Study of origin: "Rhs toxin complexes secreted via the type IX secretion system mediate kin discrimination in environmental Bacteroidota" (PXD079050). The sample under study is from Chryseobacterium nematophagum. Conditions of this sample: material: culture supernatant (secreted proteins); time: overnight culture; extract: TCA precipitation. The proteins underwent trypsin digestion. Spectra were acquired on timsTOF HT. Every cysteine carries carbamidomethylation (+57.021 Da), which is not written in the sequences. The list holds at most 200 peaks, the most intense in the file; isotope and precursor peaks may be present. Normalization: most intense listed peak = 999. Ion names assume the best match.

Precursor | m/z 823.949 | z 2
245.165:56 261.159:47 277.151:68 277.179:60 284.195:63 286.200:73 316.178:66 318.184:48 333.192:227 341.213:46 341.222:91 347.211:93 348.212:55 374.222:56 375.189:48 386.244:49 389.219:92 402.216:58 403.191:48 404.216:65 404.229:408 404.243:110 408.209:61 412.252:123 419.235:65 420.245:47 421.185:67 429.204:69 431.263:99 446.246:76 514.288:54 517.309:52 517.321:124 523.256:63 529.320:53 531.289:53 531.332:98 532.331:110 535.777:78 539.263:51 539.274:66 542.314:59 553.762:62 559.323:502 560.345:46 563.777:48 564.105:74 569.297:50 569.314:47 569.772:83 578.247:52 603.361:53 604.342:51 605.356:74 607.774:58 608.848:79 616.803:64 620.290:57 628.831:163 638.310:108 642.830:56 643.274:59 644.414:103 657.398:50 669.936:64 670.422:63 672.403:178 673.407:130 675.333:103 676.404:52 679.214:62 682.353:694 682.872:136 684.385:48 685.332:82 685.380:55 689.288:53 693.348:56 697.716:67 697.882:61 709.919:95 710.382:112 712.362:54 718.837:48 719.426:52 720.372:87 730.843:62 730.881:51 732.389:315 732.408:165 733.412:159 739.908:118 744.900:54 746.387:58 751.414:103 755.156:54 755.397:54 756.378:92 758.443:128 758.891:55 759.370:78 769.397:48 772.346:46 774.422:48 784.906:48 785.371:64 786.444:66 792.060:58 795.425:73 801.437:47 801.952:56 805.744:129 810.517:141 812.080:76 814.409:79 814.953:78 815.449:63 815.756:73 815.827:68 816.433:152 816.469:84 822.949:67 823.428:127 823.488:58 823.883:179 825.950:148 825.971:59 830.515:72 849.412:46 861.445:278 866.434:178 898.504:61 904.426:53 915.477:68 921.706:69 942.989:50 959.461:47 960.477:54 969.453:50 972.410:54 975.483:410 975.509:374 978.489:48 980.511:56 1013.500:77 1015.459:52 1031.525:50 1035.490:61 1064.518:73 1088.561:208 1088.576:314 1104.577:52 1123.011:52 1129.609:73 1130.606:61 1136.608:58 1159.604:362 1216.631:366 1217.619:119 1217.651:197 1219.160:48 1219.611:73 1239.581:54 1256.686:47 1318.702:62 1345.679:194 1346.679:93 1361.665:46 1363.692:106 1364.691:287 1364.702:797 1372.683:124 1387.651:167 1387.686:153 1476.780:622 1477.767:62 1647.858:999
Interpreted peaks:
284.195,b3
333.192,y2
389.219,int(IFGA)
404.229,y3
431.263,b4
517.321,y4
535.777,y9-H2O^2
559.323,b6
604.342,y5
644.414,a7
672.403,b7
673.407,b7 13C
682.353,y12^2
732.408,y6
733.412,y6 13C
786.444,b8
795.425,y14^2
814.953,prec-H2O^2
815.449,prec-H2O^2 13C
861.445,y7
915.477,b9
975.483,y8
1088.576,y9
1159.604,y10
1216.631,y11
1345.679,y12-H2O
1346.679,y12-H2O 13C
1363.692,y12
1476.780,y13
Putative peptide: GIIFGALNEQSIAWK
P(correct): 99%
Chemical formula: C77H119N19O21; Monoisotopic mass: 1645.8828 Da; Share of listed intensity explained: 32%; Precursor neutral mass: 1645.883 Da